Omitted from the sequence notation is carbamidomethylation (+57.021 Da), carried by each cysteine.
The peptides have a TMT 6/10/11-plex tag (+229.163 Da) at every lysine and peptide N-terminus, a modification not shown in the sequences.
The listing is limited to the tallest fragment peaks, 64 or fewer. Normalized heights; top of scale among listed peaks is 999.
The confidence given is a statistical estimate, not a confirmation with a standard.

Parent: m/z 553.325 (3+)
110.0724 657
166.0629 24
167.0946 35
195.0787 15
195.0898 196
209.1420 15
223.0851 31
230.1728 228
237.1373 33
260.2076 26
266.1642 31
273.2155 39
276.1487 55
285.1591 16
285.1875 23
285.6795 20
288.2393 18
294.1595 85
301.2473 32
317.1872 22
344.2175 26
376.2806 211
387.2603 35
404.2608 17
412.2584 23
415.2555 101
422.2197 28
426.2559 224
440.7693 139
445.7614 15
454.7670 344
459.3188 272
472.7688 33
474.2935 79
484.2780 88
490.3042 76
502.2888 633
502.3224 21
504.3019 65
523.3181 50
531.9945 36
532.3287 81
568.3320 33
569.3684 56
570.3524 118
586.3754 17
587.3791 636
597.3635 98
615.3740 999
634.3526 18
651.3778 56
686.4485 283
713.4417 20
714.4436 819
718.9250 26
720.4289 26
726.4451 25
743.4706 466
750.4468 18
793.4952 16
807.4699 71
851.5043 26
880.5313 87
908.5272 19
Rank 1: GGASLVHGVQM(+15.99)K
P(correct): 99%
Intensity explained: 89%
Bonds covered: 10 of 11
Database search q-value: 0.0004
Peak assignments: 110.0724 is H immonium, 167.0946 is internal HG-CO, 195.0898 is internal HG, 209.1420 is internal VH-CO, 230.1728 is cleaved tag, 237.1373 is internal VH, 285.1591 is internal GVQ, 294.1595 is internal VHG, 344.2175 is b2, 376.2806 is y1, 387.2603 is a3, 415.2555 is b3, 422.2197 is internal HGVQ, 426.2559 is b7++, 440.7693 is y6-CH4SO++, 445.7614 is b8-H2O++, 454.7670 is b8++, 459.3188 is y2-CH4SO, 472.7688 is y6++, 474.2935 is a4, 484.2780 is b4-H2O, 502.2888 is b4, 504.3019 is b9++, 523.3181 is y2, 531.9945 is precursor-CH4SO+++, 568.3320 is b10++, 587.3791 is a5, 597.3635 is b5-H2O, 615.3740 is b5, 634.3526 is y3-NH3, 651.3778 is y3, 686.4485 is a6, 714.4436 is b6, 743.4706 is y5-CH4SO, 750.4468 is y4, 807.4699 is y5, 851.5043 is b7, 880.5313 is a8, 908.5272 is b8

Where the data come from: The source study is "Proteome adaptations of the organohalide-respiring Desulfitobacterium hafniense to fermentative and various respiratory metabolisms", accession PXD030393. The sample was taken from Desulfitobacterium hafniense DCB-2. Conditions of this sample: strain: DCB-2; material: cells; extract: OFF-Gel peptide fraction; fraction: 12. Proteolysis: trypsin. Run on Orbitrap Fusion Lumos, fragmented with HCD.